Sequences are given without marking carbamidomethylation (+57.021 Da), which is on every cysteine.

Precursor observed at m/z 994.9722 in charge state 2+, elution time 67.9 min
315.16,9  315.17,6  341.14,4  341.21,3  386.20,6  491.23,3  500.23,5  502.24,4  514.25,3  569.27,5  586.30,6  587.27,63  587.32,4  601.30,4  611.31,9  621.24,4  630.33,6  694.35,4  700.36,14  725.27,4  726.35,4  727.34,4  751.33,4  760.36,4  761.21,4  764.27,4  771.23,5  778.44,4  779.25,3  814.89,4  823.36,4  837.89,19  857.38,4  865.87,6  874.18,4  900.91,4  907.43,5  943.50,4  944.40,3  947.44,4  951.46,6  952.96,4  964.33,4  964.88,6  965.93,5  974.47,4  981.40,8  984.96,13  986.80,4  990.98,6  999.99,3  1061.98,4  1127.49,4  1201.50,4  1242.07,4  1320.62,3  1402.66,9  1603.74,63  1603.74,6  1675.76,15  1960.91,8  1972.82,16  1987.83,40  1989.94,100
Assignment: SQVAPQDMSMTLLPGEER
Certainty: 99%
PTMs: none
Monoisotopic mass: 1987.9343 Da
Share of listed intensity explained: 26%
Bond coverage: 9 of 17
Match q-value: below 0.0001
Neutral mass: 1987.930 Da
Marked peaks: 587.27 [y5], 837.89 [y15^2+], 700.36 [y6], 611.31 [b6], 1402.66 [b13], 315.17 [b3], 386.20 [b4], 951.46 [y17^2+], 1603.74 [y14], 569.27 [y5-H2O], 857.38 [b8], 726.35 [b7], 341.14 [int PQD], 944.40 [b9]

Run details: enzyme=trypsin. Spectra from timsTOF Pro.